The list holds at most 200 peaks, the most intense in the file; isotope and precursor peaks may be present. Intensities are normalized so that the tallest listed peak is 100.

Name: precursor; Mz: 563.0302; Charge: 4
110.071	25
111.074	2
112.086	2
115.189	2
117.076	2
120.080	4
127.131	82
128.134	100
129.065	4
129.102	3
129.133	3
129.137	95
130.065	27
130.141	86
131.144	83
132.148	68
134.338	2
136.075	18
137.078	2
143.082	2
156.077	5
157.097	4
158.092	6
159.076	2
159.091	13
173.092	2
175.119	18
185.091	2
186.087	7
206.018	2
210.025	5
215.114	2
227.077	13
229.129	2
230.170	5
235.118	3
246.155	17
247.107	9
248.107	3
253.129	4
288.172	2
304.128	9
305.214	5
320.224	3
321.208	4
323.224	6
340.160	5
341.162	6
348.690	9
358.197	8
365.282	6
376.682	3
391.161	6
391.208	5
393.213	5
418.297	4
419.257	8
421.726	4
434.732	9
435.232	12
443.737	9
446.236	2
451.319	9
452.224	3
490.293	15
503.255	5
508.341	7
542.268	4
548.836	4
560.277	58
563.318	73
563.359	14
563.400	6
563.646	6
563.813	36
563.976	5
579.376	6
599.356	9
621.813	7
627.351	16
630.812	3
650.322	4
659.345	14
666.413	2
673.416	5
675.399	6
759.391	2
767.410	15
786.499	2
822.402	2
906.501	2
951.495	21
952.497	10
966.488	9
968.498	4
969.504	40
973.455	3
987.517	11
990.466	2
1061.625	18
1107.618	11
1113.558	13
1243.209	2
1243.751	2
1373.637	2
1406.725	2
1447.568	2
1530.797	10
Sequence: none found

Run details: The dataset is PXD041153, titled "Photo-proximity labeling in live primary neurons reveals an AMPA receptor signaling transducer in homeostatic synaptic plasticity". The sample under study is from Rattus norvegicus. Conditions of this sample: material: primary neurons. Digested with trypsin. Run on Orbitrap Exploris 480. Fragment peaks have been charge-reduced to 1+ wherever their charge could be determined.